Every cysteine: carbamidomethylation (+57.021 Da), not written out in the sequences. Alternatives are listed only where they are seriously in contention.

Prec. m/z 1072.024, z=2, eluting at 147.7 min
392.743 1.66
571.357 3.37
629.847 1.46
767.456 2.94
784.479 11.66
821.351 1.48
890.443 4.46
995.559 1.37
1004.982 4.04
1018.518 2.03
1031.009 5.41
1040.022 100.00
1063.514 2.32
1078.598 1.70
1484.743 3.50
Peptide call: AVEMFNEYM(+15.99)LDGRPISVR
Confidence in the match: 55%
Annotation:
571.357,y5
784.479,y7
821.351,b7
767.456,y7-NH3
995.559,y9-NH3
1040.022,p-CH4SO^2
1063.514,p-NH3^2

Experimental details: Organisms in this study: Homo sapiens and Toxoplasma gondii RH. Peptides were generated by digestion with trypsin. The experiment used Q Exactive HF as its mass spectrometer.